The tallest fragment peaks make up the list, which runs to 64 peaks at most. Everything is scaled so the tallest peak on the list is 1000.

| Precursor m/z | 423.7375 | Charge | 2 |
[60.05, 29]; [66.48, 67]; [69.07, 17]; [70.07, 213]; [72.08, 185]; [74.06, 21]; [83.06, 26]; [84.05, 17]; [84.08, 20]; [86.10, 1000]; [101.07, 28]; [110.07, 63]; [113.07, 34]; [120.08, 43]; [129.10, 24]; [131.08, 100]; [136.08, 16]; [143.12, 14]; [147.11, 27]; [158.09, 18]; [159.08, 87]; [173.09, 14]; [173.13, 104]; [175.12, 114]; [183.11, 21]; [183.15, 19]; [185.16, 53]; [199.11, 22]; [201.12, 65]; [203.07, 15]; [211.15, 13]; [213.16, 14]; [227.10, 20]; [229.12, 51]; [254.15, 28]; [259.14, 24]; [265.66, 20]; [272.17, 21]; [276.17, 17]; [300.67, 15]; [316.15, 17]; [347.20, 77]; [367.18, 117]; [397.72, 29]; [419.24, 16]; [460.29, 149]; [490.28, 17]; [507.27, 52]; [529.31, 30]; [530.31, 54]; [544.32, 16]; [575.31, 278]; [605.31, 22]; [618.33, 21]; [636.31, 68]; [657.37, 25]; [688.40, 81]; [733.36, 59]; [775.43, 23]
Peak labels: 86.10 -> imm L/I | 575.31 -> y5 | 460.29 -> y4 | 175.12 -> y1 | 173.13 -> int SI-CO | 131.08 -> a2 | 159.08 -> b2 | 688.40 -> y6 | 347.20 -> y3 | 201.12 -> int SI | 60.05 -> imm S | 254.15 -> b3-H2O | 259.14 -> y2-NH3 | 775.43 -> y7 | 183.11 -> int SI-H2O | 74.06 -> imm T | 158.09 -> y1-NH3 | 276.17 -> y2 | 316.15 -> int SID | 173.09 -> int AT
Potential peptides: {"ASIDLATR": 0.99}
Error: -0.3 ppm; Bond coverage: 7 of 7; Species: Myxococcus xanthus
Probable co-eluting peptide: LDQAFPR/2 at m/z 423.73, with 229.12 -> b2 | 272.17 -> y2 | 419.24 -> y3 | 490.28 -> y4 | 618.33 -> y5 | 733.36 -> y6

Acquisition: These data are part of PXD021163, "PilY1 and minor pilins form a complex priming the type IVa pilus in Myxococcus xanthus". The origin of the sample is Myxococcus xanthus DK 1622. Recorded for this sample: strain: DK1622 derivative. Enzyme: trypsin. Spectrometer: Q Exactive.